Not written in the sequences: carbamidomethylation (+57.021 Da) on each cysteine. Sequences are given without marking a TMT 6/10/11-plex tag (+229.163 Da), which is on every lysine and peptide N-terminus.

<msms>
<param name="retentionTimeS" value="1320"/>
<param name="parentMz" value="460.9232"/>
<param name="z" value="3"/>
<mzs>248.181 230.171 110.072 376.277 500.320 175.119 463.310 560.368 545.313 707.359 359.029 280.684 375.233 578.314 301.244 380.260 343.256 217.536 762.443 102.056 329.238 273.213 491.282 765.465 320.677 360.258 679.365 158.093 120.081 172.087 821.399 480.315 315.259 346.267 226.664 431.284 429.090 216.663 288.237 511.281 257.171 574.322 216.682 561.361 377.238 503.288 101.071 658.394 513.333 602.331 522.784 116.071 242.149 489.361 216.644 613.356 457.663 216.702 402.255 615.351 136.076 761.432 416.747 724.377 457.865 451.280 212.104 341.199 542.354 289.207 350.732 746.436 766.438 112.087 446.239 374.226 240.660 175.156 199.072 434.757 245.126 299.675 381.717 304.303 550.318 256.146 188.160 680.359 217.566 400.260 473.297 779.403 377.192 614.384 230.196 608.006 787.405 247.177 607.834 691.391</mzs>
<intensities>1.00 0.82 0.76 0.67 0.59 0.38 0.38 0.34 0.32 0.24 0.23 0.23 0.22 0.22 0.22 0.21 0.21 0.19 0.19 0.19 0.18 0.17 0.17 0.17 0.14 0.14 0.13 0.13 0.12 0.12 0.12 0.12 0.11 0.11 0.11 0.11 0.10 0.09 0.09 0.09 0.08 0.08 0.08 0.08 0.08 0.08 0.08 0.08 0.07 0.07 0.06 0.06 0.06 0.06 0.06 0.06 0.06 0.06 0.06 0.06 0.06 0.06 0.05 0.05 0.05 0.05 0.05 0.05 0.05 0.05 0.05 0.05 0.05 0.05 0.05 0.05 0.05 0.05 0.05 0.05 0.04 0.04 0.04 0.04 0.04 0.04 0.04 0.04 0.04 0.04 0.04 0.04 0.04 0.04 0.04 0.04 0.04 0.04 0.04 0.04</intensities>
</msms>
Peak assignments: {"y1 +K": 376.277, "y2 +S": 463.310, "y3 +P": 560.368, "y3 2+": 280.684, "b1 +F": 377.238, "b2 +N": 491.282, "b3 +S": 578.314, "b4 +E": 707.359, "b5 +N": 821.399, "y3-H2O": 542.354, "a3": 550.318, "a4": 679.365, "Imm-E": 102.056, "Imm-F": 120.081, "tag ion": 230.171}
Peptide matches:
1. FNSENPSK - 99%
Modifications: only the fixed ones | Elemental formula: C55[13C]8H99N13[15N]2O19 | Calculated monoisotopic mass: 1379.7451 Da | Precursor error: +1.9 ppm | Explained intensity: 28% | Source protein: Fetuin-B (Fetub, Q9QX79) | Position in protein: 179-186 | Species: Rattus norvegicus | Precursor neutral mass: 1379.748 Da

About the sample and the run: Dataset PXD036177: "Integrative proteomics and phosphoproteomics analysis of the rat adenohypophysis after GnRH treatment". Sampled organism(s): Rattus norvegicus. Digestion protease: trypsin. The mass spectrometer used was Q Exactive HF, with HCD as the fragmentation method.